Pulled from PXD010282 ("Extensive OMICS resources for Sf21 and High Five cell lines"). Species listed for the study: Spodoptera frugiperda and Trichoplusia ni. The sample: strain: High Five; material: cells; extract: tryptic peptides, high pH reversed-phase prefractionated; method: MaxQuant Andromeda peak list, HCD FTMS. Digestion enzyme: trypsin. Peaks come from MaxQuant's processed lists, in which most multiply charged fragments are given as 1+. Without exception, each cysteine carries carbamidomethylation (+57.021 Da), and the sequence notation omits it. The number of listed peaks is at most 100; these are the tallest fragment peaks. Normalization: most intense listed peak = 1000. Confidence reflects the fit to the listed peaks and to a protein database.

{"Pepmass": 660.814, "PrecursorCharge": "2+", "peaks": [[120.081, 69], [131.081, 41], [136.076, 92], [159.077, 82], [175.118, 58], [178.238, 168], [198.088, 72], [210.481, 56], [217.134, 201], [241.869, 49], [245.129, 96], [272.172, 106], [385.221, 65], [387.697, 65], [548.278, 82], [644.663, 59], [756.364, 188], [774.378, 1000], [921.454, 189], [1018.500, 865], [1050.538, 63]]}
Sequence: ASGSPFPEYHTK
Certainty: 0.99
Formula: C60H85N15O19; Intensity explained: 85%; Cleavage: one end was not made by the enzyme
Labelled peaks: [(385.221, "y3"), (548.278, "y4"), (774.378, "y6"), (387.697, "y6++"), (921.454, "y7"), (1018.500, "y8"), (159.077, "b2"), (756.364, "y6-H2O"), (198.088, "b3-H2O"), (131.081, "a2"), (217.134, "internal PF-CO"), (245.129, "internal PF"), (120.081, "immonium F"), (136.076, "immonium Y")]